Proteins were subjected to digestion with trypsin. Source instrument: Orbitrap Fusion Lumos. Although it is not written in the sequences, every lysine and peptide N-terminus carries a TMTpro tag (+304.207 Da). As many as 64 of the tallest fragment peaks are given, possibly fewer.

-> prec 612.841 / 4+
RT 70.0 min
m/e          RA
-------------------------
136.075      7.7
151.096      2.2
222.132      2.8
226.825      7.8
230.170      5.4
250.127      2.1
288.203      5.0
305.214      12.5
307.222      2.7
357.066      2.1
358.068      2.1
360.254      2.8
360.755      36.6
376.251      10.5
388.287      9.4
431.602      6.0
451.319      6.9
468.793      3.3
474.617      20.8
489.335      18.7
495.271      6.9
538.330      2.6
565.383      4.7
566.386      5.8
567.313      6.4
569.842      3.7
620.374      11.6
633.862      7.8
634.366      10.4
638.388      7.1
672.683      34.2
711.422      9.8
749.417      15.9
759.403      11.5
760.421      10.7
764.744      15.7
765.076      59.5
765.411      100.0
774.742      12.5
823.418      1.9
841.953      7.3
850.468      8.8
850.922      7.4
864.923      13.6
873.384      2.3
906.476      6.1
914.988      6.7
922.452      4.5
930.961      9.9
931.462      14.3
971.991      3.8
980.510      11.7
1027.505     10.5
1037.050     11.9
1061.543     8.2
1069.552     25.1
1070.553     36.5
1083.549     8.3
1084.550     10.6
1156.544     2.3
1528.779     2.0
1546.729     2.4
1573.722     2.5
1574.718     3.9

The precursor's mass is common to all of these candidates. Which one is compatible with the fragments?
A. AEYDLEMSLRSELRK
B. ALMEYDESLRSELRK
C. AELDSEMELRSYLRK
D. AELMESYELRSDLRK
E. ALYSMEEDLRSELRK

Option B. Counting the matched b and y ions gives 8 for A, 18 for B, 5 for C, 8 for D and 8 for E.

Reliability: almost certain, 99%
Peak assignments: y3++ (360.76); y9+++ (474.62); b2 (489.34); b4 (749.42); b12++ (864.92); whole tag (305.21); y14++ (1037.05); y13++ (980.51); b3 (620.37); y10-NH3++ (760.42); b6 (1027.51); b1 (376.25); y9++ (711.42); y11++ (850.47); imm. Y (136.08); y11-NH3++ (841.95); y8-NH3++ (638.39); y1 (451.32); y12++ (914.99); y11+++ (567.31); y12-NH3++ (906.48); y8+++ (431.60); y13-NH3++ (971.99); y5++ (468.79); y6-NH3++ (538.33); b7 (1156.54)